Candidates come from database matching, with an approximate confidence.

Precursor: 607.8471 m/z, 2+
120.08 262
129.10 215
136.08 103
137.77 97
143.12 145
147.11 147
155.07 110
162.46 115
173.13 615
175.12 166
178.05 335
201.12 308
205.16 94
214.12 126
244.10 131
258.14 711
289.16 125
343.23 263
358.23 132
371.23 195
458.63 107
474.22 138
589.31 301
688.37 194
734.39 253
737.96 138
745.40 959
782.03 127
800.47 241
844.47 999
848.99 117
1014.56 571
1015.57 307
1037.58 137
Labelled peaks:
- y1 +R, 175.12
- y6, 589.31
- y7 +V, 688.37
- y8 +G, 745.40
- y9 +V, 844.47
- b2 +TV, 201.12
- b3 +G, 258.14
- b4 +I, 371.23
- a2, 173.13
- a4, 343.23
- int. NV, 214.12
Possible sequences:
- TVGIVGVGNVGSR	99%
Modifications: none; Mass error: +1.4 ppm; Intensity explained: 54%; Backbone bonds with an ion: 7 of 12; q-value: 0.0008; Observed mass: 1213.680 Da

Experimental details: The protein sample was treated with trypsin for digestion. Which instrument and fragmentation? LTQ Orbitrap Elite and HCD.